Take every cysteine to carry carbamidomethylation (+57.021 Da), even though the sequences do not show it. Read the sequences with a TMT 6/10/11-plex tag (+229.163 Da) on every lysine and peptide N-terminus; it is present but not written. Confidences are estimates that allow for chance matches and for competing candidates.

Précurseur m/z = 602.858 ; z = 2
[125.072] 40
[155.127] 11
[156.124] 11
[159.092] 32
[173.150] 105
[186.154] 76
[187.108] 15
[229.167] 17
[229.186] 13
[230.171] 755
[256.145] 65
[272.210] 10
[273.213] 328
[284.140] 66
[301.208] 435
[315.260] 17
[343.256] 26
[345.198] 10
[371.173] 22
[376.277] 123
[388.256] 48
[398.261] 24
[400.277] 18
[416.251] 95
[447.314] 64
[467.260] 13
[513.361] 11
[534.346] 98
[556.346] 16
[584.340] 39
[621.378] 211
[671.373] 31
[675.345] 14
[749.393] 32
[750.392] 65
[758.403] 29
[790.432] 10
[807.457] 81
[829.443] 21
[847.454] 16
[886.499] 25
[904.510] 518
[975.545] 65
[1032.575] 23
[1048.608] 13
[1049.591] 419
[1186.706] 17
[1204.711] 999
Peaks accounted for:
m/z 376.277: y1+
m/z 447.314: y2+
m/z 534.346: y3+
m/z 621.378: y4+
m/z 807.457: y5+
m/z 904.510: y6+
m/z 301.208: b1+
m/z 398.261: b2+
m/z 584.340: b3+
m/z 671.373: b4+
m/z 758.403: b5+
m/z 829.443: b6+
m/z 790.432: y5-NH3+
m/z 886.499: y6-H2O+
m/z 273.213: a1+
m/z 556.346: a3+
m/z 1204.711: precursor+
m/z 256.145: internal-PW-CO
m/z 284.140: internal-PW
m/z 371.173: internal-PWS
m/z 159.092: W immonium
m/z 230.171: whole tag
Putative peptide: APWSSAK
Match confidence: secure
Could also be: none close
Modifications: only the fixed ones; Chemical formula: C50[13C]8H91N11[15N]2O14; Monoisotopic mass: 1203.7018 Da; Explained intensity: 77%; Bonds covered: 6 of 6; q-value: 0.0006; From protein: Glutamine synthetase (glnA1, Q0K990); Residues: 159-165; Species: Cupriavidus necator; Precursor neutral mass: 1203.701 Da; Termini: one end was not made by the enzyme; Stretches of unproven order: none

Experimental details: Organism(s): Cupriavidus necator H16. Protease for the digest: trypsin. The measurements were made on Q Exactive. Fragment peaks have been charge-reduced to 1+ wherever their charge could be determined.